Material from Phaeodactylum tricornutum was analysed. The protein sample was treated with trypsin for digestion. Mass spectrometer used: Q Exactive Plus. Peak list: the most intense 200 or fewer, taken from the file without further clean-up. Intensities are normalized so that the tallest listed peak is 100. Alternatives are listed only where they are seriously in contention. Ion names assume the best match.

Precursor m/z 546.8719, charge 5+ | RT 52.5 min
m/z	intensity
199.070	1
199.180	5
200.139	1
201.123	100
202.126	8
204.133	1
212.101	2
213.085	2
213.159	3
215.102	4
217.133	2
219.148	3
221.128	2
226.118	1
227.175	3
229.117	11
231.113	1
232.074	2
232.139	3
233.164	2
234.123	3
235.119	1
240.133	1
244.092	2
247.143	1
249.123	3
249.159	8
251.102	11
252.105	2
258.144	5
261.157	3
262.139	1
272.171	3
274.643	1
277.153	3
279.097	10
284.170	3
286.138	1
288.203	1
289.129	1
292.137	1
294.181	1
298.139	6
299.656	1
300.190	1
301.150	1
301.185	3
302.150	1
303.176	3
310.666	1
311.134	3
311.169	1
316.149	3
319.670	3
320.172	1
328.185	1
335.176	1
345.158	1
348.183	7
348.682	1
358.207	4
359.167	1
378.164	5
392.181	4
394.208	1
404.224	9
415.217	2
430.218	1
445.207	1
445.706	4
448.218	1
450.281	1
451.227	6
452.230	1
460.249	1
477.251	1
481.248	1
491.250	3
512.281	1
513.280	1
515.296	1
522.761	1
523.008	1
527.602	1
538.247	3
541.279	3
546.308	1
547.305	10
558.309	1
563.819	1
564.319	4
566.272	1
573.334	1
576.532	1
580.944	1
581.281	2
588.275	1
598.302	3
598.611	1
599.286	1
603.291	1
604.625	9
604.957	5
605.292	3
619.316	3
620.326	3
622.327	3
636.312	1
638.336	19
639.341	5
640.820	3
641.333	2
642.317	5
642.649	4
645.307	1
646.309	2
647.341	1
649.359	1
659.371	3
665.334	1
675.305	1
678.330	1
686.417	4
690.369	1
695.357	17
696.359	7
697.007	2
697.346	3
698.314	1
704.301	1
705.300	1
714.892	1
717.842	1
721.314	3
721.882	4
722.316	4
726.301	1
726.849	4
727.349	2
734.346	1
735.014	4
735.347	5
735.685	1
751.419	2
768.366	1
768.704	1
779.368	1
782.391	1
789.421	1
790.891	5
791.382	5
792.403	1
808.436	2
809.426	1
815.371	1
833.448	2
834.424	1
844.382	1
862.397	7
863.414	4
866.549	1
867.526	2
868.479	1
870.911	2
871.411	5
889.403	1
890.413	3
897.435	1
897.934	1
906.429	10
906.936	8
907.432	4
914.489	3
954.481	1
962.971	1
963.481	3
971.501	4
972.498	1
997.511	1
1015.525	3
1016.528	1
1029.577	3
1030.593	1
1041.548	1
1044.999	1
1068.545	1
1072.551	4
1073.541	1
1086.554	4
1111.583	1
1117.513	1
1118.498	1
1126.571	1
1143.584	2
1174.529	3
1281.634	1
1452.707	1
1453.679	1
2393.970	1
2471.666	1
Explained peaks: 232.139 [y2], 303.176 [y3], 404.224 [y4], 598.302 [y5], 299.656 [y5²⁺], 695.357 [y6], 348.183 [y6²⁺], 808.436 [y7], 971.501 [y8], 1072.551 [y9], 1143.584 [y10], 640.820 [y11²⁺], 726.849 [y13²⁺], 790.891 [y14²⁺], 527.602 [y14³⁺], 870.911 [y15²⁺], 580.944 [y15³⁺], 906.429 [y16²⁺], 604.625 [y16³⁺], 962.971 [y17²⁺], 642.317 [y17³⁺], 735.014 [y19³⁺], 229.117 [b2], 316.149 [b3], 581.281 [y5-NH3], 678.330 [y6-NH3], 954.481 [y8-NH3], 477.251 [y8-H2O²⁺], 717.842 [y13-H2O²⁺], 862.397 [y15-NH3²⁺], 298.139 [b3-H2O], 871.411 [b16-H2O²⁺], 201.123 [a2], 213.159 [int(LV)], 215.102 [int(VD)], 232.074 [int(AC[+57.0215])], 249.159 [int(YI-CO)], 251.102 [int(DY-CO)], 277.153 [int(YI)], 279.097 [int(DY)], 289.129 [int(C[+57.0215]K)], 292.137 [int(PH[+57.0215])], 300.190 [int(SLV)], 301.150 [int(KGD)], 328.185 [int(LVD)], 345.158 [int(IAC[+57.0215])], 378.164 [int(VDY)], 392.181 [int(DYI)], 415.217 [int(SLVD)], 491.250 [int(LVDY)], 202.126 [a2 isotope], 252.105 [int(DY-CO) isotope], 348.682 [y6²⁺ isotope], 604.957 [y16³⁺ isotope], 605.292 [y16³⁺ 2nd isotope], 642.649 [y17³⁺ isotope], 696.359 [y6 isotope], 727.349 [y13²⁺ isotope], 735.347 [y19³⁺ isotope], 735.685 [y19³⁺ 2nd isotope], 906.936 [y16²⁺ isotope], 907.432 [y16²⁺ 2nd isotope], 963.481 [y17²⁺ isotope], 972.498 [y8 isotope]
Sequences that fit:
1. DISLVDYIAC[+57.0215]KGDHATYLPH[+57.0215]TAGR | moderate
Precursor neutral mass: 2729.323 Da